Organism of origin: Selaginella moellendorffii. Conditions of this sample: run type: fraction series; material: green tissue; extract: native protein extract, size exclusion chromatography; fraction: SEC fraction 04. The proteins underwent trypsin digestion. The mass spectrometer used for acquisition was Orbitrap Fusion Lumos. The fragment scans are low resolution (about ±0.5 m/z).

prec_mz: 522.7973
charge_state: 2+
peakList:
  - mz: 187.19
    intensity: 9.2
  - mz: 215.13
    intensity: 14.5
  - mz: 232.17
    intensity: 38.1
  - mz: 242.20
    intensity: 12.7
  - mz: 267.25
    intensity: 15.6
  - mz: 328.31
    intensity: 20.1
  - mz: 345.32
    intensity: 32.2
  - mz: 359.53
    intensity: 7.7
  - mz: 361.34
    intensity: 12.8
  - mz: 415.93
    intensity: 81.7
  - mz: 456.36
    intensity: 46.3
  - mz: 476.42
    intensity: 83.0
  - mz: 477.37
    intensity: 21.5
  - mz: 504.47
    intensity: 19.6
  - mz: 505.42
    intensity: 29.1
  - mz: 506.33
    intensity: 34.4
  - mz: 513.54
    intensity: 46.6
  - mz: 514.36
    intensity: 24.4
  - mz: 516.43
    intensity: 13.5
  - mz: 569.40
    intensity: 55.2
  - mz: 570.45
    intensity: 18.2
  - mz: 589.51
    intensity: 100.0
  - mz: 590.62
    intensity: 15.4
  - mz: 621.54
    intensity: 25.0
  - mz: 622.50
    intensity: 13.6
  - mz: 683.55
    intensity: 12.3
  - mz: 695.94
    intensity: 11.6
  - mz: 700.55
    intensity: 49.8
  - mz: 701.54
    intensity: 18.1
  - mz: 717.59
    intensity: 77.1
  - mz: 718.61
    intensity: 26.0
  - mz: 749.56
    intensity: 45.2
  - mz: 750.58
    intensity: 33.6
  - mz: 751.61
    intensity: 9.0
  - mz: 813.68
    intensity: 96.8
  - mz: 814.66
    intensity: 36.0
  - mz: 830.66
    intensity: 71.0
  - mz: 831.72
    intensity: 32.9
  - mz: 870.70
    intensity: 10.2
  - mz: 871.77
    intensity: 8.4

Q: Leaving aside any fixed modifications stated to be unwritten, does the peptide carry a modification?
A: No, none.

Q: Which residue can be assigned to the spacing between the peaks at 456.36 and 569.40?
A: The difference is 113.04, which corresponds to leucine or isoleucine (L/I), residue mass 113.08.

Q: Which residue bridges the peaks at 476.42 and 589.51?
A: The spacing comes out at 113.09. That corresponds to leucine or isoleucine (L/I), residue mass 113.08.

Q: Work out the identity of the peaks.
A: y5 589.51, b7 813.68, y4 476.42, y7(2+) 415.93, y6 717.59, y7 830.66, b5 569.40, b6 700.55, b4 456.36, y2 232.17, b7 M+1 814.66, y7 M+1 831.72, y3 345.32, y6 M+1 718.61, y4 M+1 477.37, b3 328.31, b5 M+1 570.45, b6 M+1 701.54, y5 M+1 590.62, b2 215.13, b6-NH3 683.55, b8 870.70, a2 187.19, y6(2+) 359.53

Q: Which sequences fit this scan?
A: DVLQLMLGR, probability 99%

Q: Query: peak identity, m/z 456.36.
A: m/z 456.36 corresponds to b4, i.e. the first 4 residues (DVLQ), charge 1+.

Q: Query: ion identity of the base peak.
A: The signal at m/z 589.51 corresponds to y5, namely the last 5 residues (LMLGR), charge 1+.

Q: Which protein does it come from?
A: ER membrane protein complex subunit 1 (SELMODRAFT_84520, D8R415), residues 757 to 765 (other genes whose proteins hold it: 1).